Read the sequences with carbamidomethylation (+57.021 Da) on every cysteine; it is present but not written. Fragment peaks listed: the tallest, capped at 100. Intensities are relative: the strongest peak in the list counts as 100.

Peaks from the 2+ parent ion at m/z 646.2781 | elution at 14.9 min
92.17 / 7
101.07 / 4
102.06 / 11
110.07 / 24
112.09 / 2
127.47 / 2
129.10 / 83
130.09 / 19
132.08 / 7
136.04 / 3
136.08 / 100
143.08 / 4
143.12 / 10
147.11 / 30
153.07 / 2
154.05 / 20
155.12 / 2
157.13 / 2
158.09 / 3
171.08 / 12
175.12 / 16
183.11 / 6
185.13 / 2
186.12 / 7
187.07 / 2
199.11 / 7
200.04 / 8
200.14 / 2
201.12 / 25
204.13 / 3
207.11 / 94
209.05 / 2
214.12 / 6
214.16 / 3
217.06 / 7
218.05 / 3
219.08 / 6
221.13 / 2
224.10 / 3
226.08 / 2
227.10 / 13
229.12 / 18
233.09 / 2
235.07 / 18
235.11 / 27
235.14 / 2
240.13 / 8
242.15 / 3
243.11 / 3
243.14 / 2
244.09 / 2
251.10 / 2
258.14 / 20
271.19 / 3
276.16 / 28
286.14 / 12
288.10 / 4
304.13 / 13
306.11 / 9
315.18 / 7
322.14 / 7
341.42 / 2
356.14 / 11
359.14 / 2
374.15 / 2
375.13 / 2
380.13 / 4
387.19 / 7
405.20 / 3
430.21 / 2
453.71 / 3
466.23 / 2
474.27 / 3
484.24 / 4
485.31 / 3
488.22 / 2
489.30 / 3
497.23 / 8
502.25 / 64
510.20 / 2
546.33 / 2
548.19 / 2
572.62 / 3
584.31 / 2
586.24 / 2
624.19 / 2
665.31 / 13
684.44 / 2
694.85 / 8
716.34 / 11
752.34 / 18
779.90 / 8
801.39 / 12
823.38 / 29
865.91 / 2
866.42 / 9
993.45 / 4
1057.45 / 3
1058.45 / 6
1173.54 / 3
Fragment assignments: 147.11 y1 +K; 276.16 y2 +E; 405.20 y3 +E; 502.25 y4 +P; 665.31 y5 +Y; 752.34 y6 +S; 823.38 y7 +A; 1057.45 y9 +SM[+15.9949]; 235.11 b2 +AY; 322.14 b3 +S; 129.10 y1-H2O; 130.09 y1-NH3; 258.14 y2-H2O; 387.19 y3-H2O; 484.24 y4-H2O; 993.45 y9-CH4SO; 304.13 b3-H2O; 207.11 a2; 199.11 PE-CO internal; 217.06 SM[+15.9949]-H2O internal; 219.08 M[+15.9949]A internal; 227.10 PE internal; 233.09 YS-H2O internal; 235.07 SM[+15.9949] internal; 251.10 YS internal; 288.10 SM[+15.9949]A-H2O internal; 306.11 SM[+15.9949]A internal; 356.14 PEE internal; 102.06 Imm-E; 136.08 Imm-Y
Candidates:
#1 AYSM[+15.9949]ASYPEEK, secure, 99%
Formula: C56H82N12O21S; Explained intensity: 64%; Cleavages seen: 9 of 10; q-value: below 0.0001

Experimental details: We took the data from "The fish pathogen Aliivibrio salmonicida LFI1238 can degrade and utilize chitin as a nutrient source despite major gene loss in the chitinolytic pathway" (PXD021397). Sample from Aliivibrio salmonicida LFI1238. Recorded for this sample: strain: LFI1238; medium: minimal medium with 1% beta-chitin as sole carbon source; time: mid-exponential phase. The peptides come from proteins digested with trypsin. The spectra come from Q Exactive, and fragmentation was by HCD.